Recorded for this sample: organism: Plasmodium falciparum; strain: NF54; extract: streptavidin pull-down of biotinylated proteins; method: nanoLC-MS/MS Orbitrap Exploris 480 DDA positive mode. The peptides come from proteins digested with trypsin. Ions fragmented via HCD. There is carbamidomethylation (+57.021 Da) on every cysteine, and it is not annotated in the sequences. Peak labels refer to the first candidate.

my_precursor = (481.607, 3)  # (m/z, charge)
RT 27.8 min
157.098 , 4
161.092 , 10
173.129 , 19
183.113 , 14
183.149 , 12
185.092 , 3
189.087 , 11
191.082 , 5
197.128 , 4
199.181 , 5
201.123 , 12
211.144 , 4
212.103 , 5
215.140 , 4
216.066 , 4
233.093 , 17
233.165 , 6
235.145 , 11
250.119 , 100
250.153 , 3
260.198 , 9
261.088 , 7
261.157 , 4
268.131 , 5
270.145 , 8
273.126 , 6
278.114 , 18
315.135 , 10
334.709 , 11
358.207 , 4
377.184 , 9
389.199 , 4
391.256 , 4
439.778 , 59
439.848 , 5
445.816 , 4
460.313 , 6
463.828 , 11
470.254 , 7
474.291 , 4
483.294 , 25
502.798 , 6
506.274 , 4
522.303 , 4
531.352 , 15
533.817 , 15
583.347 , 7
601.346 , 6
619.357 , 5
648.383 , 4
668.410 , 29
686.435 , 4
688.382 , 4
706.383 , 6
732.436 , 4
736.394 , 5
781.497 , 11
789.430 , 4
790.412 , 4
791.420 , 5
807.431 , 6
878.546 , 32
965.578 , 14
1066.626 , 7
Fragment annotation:
250.12  a2
439.78  y8++
878.55  y8
668.41  y6
483.29  y9++
173.13  internal VT-CO
278.11  b2
533.82  y10++
531.35  y5
183.11  internal VT-H2O
965.58  y9
183.15  internal PL-CO
201.12  internal VT
781.50  y7
189.09  internal TS
334.71  y6++
161.09  internal TS-CO
377.18  b3
260.20  y2
1066.63  y10
583.35  y11++
261.09  b2-NH3
460.31  y4
619.36  internal PLHASL
211.14  internal PL
157.10  internal SP-CO
506.27  internal PLHAS
391.26  y7++
474.29  y9-H2O++
185.09  internal SP
Putative peptide: NYVTSPLHASLIK [confident, 99%]
Theoretical neutral mass: 1441.7929 Da
Stretches of unproven order: N1-Y2, S10-L11, I12-K13